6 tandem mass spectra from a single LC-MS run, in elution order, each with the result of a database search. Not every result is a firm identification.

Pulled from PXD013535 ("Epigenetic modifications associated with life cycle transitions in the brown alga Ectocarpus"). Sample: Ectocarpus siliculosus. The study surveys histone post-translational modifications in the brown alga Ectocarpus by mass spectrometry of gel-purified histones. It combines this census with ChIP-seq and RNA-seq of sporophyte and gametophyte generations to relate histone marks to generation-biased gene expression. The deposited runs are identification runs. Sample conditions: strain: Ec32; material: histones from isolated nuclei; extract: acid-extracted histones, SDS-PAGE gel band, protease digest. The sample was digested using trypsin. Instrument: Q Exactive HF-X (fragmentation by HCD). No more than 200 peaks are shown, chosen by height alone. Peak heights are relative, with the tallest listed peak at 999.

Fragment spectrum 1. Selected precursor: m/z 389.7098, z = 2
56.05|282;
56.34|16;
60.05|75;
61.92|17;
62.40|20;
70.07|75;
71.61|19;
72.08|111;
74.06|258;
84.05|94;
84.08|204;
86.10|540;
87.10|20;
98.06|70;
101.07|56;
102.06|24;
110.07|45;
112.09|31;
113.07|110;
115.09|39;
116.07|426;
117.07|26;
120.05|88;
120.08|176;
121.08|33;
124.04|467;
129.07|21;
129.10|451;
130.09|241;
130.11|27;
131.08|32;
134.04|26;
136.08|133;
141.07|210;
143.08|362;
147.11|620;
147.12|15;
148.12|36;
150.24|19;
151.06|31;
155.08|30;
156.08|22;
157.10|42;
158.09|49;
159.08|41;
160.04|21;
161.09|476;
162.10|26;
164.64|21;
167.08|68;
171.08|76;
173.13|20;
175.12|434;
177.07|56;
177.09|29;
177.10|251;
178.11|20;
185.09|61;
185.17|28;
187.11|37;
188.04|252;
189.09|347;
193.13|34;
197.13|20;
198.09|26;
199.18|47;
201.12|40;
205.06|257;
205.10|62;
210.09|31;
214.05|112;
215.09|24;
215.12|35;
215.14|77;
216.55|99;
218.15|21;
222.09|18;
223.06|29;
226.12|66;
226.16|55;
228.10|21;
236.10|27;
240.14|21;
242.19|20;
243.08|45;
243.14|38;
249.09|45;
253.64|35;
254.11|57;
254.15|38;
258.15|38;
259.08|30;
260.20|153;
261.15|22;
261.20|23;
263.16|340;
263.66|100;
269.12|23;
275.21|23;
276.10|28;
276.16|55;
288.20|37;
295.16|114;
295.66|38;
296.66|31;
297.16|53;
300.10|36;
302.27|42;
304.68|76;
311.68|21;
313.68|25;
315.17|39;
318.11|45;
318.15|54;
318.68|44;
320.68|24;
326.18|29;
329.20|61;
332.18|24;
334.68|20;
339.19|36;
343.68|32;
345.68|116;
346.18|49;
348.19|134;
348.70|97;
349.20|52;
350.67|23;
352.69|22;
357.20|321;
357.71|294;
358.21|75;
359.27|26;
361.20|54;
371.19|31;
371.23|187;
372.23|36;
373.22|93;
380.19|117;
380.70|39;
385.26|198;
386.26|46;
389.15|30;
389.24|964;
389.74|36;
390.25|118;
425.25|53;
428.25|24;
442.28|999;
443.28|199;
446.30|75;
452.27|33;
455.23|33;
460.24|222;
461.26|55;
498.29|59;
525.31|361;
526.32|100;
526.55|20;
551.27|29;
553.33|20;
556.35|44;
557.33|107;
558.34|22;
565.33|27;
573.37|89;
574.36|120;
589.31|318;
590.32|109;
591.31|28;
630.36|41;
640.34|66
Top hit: GM(+15.99)QSVLK
Probability correct: 0.85
Assigned peaks: 60.05 (imm. S), 72.08 (imm. V), 84.05 (imm. Q-NH3), 84.08 (imm. K-NH3), 86.10 (imm. L/I), 87.10 (imm. L/I M+1), 101.07 (imm. Q), 129.10 (y1-H2O), 130.09 (y1-NH3), 130.11 (y1-H2O M+1), 141.07 (b2-CH4SO), 147.11 (y1), 148.12 (y1 M+1), 177.07 (a2), 205.06 (b2), 215.14 (y4-NH3++), 242.19 (y2-H2O), 260.20 (y2), 261.20 (y2 M+1), 269.12 (b3-CH4SO), 329.20 (y6-CH4SO++), 352.69 (y6-NH3++), 357.71 (precursor-CH4SO++), 358.21 (precursor-CH4SO++ M+1), 359.27 (y3), 361.20 (y6++), 446.30 (y4), 455.23 (b5-CH4SO), 556.35 (y5-H2O), 557.33 (y5-NH3), 558.34 (y5-NH3 M+1), 574.36 (y5)

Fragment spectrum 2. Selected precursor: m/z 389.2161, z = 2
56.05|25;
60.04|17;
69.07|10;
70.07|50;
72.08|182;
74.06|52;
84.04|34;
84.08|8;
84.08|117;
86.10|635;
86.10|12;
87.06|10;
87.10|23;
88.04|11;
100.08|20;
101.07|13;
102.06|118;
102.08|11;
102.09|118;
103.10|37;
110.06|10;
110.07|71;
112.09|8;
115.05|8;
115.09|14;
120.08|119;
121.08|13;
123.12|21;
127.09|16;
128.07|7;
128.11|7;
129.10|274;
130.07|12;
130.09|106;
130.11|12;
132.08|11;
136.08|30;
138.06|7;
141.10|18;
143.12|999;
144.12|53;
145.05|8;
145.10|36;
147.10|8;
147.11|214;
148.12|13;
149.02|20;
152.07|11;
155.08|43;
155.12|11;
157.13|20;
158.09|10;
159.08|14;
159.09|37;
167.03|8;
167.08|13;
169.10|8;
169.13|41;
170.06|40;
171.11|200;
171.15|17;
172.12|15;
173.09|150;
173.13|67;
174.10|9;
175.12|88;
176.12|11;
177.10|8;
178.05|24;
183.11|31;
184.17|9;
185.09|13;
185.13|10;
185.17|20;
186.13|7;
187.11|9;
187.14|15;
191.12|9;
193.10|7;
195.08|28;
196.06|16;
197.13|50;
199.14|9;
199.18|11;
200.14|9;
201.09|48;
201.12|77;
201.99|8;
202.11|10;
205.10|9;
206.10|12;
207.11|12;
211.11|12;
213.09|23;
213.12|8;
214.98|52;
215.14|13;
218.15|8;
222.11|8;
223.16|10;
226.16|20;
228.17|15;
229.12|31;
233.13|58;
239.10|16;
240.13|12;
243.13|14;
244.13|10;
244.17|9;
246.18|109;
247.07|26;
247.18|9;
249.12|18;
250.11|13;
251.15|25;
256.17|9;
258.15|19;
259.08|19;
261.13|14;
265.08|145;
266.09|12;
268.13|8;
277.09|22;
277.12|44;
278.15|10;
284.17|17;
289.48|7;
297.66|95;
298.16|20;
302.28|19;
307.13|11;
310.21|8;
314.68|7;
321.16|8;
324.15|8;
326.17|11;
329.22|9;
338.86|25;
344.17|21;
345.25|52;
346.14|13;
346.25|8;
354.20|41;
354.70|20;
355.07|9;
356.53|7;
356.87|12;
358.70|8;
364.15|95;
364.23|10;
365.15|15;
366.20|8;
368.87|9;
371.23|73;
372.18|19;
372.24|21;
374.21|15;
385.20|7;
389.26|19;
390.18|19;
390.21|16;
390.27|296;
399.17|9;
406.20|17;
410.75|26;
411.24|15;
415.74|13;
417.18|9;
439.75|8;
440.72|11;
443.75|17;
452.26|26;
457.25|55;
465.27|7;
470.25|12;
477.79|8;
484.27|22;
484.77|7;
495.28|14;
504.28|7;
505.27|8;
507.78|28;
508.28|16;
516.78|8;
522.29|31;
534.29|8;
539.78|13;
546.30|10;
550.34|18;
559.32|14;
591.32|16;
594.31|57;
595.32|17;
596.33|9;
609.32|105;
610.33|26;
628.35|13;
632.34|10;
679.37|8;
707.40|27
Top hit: not identified

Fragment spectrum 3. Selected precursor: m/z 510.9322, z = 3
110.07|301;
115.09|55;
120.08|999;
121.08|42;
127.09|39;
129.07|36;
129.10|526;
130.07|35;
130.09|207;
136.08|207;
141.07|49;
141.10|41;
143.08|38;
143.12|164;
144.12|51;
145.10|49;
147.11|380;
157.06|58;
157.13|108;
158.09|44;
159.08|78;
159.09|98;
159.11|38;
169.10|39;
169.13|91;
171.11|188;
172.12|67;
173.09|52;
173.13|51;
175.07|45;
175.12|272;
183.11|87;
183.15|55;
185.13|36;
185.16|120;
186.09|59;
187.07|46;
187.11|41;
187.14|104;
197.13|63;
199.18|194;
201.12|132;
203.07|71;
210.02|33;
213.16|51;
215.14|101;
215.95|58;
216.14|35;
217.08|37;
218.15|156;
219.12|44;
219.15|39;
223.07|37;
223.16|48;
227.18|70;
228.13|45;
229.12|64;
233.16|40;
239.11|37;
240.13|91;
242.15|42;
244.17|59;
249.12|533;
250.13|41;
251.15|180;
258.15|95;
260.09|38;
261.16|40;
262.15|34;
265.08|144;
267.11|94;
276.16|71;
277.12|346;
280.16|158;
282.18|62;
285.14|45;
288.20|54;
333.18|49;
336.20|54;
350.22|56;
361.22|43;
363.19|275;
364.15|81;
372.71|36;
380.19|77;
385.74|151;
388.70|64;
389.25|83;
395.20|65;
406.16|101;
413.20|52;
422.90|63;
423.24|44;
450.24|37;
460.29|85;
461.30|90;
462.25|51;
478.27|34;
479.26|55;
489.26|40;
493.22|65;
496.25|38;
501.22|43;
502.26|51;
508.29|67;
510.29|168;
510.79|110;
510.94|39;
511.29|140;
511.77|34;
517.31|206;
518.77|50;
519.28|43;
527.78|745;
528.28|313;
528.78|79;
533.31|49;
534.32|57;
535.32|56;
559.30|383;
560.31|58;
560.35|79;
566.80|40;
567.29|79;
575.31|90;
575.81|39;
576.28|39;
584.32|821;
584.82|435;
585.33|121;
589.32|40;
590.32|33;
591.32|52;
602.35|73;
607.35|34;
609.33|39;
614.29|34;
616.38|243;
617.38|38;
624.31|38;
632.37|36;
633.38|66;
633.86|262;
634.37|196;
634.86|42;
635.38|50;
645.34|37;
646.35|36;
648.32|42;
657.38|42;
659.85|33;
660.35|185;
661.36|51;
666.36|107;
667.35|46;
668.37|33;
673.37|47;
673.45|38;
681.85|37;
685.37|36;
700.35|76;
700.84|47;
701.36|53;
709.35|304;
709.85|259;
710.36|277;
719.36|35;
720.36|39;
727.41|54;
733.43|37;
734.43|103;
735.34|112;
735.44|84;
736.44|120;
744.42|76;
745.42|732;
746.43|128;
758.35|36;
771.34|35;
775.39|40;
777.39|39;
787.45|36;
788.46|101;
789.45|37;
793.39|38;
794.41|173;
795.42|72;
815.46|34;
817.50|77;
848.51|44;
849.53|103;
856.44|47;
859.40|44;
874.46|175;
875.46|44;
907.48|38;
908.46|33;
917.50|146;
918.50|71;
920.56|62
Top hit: unknown

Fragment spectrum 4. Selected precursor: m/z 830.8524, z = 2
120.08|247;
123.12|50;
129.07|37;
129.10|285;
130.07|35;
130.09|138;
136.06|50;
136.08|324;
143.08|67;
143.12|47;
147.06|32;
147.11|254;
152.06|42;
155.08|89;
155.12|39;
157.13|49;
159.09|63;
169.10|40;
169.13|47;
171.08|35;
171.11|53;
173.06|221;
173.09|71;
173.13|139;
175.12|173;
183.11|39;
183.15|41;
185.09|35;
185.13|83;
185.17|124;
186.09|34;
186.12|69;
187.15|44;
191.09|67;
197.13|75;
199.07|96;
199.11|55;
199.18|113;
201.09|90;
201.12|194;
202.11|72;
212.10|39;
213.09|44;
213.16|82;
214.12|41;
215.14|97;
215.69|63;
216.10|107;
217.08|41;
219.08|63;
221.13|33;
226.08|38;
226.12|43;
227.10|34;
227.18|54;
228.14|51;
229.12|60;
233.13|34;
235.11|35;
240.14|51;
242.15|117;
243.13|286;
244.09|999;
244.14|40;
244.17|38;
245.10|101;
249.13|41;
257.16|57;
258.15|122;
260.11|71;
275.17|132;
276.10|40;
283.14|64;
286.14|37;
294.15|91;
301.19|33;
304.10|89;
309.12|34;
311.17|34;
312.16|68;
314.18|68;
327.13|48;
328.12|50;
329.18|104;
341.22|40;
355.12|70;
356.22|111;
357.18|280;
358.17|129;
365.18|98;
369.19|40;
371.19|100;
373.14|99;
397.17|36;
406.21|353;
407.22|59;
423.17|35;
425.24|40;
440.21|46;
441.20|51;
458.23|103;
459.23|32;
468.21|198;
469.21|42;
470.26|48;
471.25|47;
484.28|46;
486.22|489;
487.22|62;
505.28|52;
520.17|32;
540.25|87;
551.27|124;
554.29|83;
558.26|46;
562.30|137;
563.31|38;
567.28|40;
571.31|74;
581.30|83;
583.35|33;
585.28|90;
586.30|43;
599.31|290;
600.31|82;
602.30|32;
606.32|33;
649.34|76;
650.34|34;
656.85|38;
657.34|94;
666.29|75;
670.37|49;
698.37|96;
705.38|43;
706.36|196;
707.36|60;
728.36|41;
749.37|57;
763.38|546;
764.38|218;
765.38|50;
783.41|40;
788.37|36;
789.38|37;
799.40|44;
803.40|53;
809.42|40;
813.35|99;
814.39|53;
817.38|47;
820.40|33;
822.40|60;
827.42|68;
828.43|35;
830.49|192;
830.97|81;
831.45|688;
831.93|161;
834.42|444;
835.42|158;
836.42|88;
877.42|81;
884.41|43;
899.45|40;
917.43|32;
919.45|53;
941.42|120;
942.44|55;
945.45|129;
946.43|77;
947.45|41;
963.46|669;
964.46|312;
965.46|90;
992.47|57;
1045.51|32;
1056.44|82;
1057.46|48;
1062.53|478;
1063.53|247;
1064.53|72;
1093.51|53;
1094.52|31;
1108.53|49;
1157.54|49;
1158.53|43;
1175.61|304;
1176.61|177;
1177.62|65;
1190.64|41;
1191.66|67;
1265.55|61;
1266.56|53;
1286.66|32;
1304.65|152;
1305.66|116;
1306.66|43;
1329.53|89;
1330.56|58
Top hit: no peptide assigned

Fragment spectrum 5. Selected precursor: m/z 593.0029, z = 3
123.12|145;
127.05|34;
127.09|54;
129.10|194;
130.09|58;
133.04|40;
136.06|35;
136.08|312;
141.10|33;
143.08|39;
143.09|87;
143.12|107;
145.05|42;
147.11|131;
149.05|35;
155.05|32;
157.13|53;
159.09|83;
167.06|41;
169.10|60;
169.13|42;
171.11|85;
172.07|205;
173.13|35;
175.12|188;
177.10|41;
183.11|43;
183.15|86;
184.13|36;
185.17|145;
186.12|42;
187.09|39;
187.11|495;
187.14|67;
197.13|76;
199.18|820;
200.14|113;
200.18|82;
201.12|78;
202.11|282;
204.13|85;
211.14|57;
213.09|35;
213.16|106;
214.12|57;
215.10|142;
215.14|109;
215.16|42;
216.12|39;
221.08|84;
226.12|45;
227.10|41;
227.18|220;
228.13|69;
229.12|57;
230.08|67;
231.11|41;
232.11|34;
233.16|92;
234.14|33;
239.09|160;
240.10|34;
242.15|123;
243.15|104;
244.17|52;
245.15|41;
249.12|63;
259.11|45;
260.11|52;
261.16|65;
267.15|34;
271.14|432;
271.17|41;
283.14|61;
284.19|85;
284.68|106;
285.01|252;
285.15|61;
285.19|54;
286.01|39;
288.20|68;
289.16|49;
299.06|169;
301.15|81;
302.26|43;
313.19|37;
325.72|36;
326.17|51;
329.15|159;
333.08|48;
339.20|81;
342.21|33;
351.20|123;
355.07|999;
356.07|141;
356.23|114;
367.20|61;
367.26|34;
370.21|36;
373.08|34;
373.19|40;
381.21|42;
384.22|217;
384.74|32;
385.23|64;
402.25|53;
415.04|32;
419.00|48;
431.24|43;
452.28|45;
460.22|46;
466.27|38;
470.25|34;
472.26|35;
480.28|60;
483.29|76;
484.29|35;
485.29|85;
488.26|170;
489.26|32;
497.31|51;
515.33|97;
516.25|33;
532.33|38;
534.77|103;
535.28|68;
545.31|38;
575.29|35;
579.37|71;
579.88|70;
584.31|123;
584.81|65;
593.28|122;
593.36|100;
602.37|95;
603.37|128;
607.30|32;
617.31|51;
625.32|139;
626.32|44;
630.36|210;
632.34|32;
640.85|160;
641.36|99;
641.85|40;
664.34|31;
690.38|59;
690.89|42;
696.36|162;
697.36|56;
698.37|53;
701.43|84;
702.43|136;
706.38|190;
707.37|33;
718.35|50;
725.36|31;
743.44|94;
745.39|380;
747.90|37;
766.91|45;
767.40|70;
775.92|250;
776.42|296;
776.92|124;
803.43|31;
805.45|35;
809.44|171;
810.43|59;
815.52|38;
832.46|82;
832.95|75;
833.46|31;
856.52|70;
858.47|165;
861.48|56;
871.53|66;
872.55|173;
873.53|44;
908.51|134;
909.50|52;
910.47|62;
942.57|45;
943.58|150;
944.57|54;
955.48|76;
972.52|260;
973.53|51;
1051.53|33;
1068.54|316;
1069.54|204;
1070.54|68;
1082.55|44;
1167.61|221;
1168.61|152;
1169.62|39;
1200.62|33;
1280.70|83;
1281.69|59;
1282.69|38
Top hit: unassigned
A peptide near this m/z would explain some peaks: DVNLDDLLNR (2+), giving 175.12 (y1), 215.10 (b2), 289.16 (y2), 329.15 (b3), 402.25 (y3), 515.33 (y4), 630.36 (y5), 745.39 (y6), 858.47 (y7), 972.52 (y8)

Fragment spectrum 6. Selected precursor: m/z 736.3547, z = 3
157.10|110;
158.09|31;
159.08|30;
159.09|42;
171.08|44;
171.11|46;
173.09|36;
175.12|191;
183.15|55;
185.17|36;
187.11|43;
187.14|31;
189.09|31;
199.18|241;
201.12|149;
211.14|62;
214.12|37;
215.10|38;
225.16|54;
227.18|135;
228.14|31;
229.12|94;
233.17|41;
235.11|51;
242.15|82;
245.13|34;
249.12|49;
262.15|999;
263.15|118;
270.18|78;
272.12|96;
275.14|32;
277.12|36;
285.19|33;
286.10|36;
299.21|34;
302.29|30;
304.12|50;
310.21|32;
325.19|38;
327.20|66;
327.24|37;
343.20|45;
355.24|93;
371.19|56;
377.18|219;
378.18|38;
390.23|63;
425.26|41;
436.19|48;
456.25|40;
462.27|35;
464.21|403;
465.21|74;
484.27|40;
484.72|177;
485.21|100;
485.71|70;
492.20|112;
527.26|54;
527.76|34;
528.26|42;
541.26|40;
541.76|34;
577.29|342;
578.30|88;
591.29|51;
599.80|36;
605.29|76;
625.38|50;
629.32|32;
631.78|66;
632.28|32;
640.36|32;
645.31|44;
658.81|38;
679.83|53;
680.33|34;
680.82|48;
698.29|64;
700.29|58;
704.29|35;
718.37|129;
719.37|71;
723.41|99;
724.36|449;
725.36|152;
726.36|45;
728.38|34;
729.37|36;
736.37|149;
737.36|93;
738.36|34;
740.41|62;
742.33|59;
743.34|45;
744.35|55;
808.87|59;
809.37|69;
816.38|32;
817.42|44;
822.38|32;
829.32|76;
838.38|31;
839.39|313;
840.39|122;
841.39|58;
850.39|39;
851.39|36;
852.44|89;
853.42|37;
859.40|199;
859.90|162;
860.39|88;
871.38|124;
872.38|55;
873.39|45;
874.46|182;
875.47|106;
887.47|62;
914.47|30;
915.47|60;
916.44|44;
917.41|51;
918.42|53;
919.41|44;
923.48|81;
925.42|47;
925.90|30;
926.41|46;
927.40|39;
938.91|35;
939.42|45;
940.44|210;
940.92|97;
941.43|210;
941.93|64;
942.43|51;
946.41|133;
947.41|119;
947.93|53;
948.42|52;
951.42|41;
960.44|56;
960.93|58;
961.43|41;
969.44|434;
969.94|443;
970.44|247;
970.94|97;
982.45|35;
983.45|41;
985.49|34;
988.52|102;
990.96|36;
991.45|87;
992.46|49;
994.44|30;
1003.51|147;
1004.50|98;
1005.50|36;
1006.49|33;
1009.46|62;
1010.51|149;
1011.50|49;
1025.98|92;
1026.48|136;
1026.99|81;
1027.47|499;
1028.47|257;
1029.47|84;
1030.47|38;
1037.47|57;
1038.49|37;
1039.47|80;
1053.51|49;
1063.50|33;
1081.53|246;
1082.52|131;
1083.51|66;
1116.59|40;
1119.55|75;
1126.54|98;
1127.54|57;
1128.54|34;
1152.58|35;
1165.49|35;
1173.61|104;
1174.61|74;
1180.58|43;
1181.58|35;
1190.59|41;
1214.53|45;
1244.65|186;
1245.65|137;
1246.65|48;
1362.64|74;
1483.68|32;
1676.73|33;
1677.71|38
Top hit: unidentified